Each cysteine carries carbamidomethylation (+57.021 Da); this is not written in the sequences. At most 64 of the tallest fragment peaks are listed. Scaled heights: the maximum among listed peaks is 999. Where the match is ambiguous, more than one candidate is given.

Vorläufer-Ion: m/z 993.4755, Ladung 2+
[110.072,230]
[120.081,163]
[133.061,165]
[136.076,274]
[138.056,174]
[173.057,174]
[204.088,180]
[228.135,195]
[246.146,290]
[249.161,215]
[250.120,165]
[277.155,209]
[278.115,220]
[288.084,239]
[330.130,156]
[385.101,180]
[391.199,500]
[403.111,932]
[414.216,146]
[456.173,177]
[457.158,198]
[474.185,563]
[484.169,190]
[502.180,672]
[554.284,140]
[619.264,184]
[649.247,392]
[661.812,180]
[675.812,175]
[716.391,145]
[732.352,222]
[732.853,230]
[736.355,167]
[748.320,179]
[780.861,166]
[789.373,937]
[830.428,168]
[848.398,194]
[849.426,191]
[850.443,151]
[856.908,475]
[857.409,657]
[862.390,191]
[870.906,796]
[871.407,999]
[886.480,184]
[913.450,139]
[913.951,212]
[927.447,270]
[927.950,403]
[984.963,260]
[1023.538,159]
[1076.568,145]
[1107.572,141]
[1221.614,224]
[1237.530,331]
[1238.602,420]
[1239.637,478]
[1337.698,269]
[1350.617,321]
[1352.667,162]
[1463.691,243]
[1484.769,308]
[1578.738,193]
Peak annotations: 133.061 [y1] | 246.146 [y2] | 886.480 [y7] | 1023.538 [y8] | 1337.698 [y11] | 1484.769 [y12] | 173.057 [b2] | 288.084 [b3] | 403.111 [b4] | 502.180 [b5] | 649.247 [b6] | 748.320 [b7] | 1237.530 [b11] | 619.264 [b11++] | 1350.617 [b12] | 675.812 [b12++] | 1463.691 [b13] | 732.352 [b13++] | 789.373 [b14++] | 870.906 [b15++] | 927.447 [b16++] | 228.135 [y2-H2O] | 391.199 [y3-H2O] | 1107.572 [y9-NH3] | 554.284 [y9-NH3++] | 1221.614 [y10-NH3] | 385.101 [b4-H2O] | 484.169 [b5-H2O] | 780.861 [b14-NH3++] | 862.390 [b15-NH3++] | 474.185 [a5] | 984.963 [precursor-NH3++] | 249.161 [YL-CO internal] | 250.120 [NY-CO internal] | 277.155 [YL internal] | 278.115 [NY internal] | 330.130 [DDV internal] | 110.072 [imm(H)] | 120.081 [imm(F)] | 136.076 [imm(Y)] | 732.853 [b13++ isotope] | 871.407 [b15++ isotope] | 927.950 [b16++ isotope]
Proposed peptide: GDDDVFVNTHHILNYLN, firm
Modified residues: none | Chemical formula: C88H128N24O29 | Calculated monoisotopic mass: 1984.9279 Da | Intensity explained: 73% | Cleavages seen: 14 of 16 | From protein: N-acetyllactosaminide beta-1,3-N-acetylglucosaminyltransferase 2 (B3GNT2, Q9NY97) | Position in protein: 244-260 | Protein's organism: Homo sapiens | Observed mass: 1984.936 Da | Residues the ladder does not order: G1-D2, N8-T9

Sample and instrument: Organism of origin: Homo sapiens. Method used for fragmentation: HCD.